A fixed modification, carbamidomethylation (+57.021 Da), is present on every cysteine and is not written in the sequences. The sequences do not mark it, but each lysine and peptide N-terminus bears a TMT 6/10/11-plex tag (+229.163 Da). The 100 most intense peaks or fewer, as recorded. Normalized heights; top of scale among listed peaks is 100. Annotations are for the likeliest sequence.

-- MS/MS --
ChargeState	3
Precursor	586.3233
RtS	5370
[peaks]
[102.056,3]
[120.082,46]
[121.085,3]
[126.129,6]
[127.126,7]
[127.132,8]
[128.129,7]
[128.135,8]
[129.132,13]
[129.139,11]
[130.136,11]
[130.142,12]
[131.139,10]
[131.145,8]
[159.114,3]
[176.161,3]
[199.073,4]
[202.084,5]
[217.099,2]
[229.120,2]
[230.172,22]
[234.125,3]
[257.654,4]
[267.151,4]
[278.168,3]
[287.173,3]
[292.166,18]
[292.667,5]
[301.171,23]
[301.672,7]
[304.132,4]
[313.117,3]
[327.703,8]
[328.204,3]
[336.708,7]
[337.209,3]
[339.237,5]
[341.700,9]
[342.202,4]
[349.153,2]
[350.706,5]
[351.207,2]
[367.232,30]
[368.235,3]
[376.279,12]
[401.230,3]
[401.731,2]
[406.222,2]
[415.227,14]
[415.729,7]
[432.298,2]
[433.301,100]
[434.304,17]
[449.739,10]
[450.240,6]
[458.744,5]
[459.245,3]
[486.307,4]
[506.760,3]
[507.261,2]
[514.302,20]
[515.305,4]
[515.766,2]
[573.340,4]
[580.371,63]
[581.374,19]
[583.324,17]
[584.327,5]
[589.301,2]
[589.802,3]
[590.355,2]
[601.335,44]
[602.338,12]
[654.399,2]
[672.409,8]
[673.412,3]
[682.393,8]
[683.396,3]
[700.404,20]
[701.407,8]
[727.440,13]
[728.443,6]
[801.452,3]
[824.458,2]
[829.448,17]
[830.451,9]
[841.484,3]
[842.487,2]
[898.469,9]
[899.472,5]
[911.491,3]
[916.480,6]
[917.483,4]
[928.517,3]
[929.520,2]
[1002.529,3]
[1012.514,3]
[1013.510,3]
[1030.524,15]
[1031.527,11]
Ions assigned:
433.301	y2+
580.371	y3+
120.082	imm. F
601.335	b3+
367.232	b1+
301.171	b3++
230.172	intact tag
700.404	b4+
514.302	b2+
581.374	y3+ 13C
292.166	b3-H2O++
829.448	b5+
583.324	b3-H2O+
434.304	y2+ 13C
1030.524	b7+
415.227	b5++
129.132	tag reporter
727.440	y4+
602.338	b3+ 13C
376.279	y1+
130.142	tag reporter
129.139	tag reporter
1031.527	b7+ 13C
130.136	tag reporter
131.139	tag reporter
449.739	b6-H2O++
341.700	b4-H2O++
830.451	b5+ 13C
898.469	b6-H2O+
131.145	tag reporter
701.407	b4+ 13C
672.409	a4+
682.393	b4-H2O+
128.135	tag reporter
127.132	tag reporter
415.729	b5++ 13C
301.672	b3++ 13C
127.126	tag reporter
128.129	tag reporter
126.129	tag reporter
916.480	b6+
728.443	y4+ 13C
450.240	b6-H2O++ 13C
350.706	b4++
458.744	b6++
202.084	internal SN
292.667	b3-H2O++ 13C
899.472	b6-H2O+ 13C
339.237	a1+
584.327	b3-H2O+ 13C
515.305	b2+ 13C
257.654	b2++
573.340	a3+
342.202	b4-H2O++ 13C
917.483	b6+ 13C
486.307	a2+
801.452	a5+
459.245	b6++ 13C
121.085	imm. F 13C
841.484	y5+
683.396	b4-H2O+ 13C
1012.514	b7-H2O+
368.235	b1+ 13C
1013.510	b7-H2O+ 13C
928.517	y6+
673.412	a4+ 13C
102.056	imm. E
911.491	y6-NH3+
1002.529	a7+
589.802	b8++ 13C
506.760	b7-H2O++
589.301	b8++
351.207	b4++ 13C
229.120	internal VE
507.261	b7-H2O++ 13C
515.766	b7++
842.487	y5+ 13C
349.153	internal SNF
929.520	y6+ 13C
824.458	y5-NH3+
406.222	b5-H2O++
Possible identities:
* HFSVESNFFGK	very high, 99%
PTMs: only the fixed ones
Calculated monoisotopic mass: 1755.9350 Da
Explained intensity: 93%
Bonds covered: 10 of 10
Source protein: Oligopeptide/dipeptide ABC transporter, ATPase subunit (Dhaf_0457, B8G201)
Protein positions: 13-23
Residues whose order the peaks leave open: none

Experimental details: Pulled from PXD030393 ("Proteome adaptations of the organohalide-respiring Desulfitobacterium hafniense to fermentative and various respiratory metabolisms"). Origin (species): Desulfitobacterium hafniense DCB-2. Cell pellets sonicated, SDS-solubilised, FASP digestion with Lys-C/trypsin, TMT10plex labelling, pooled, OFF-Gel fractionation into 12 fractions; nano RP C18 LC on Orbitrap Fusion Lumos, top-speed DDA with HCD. The digestion used trypsin. Instrument: Orbitrap Fusion Lumos; fragmentation: HCD.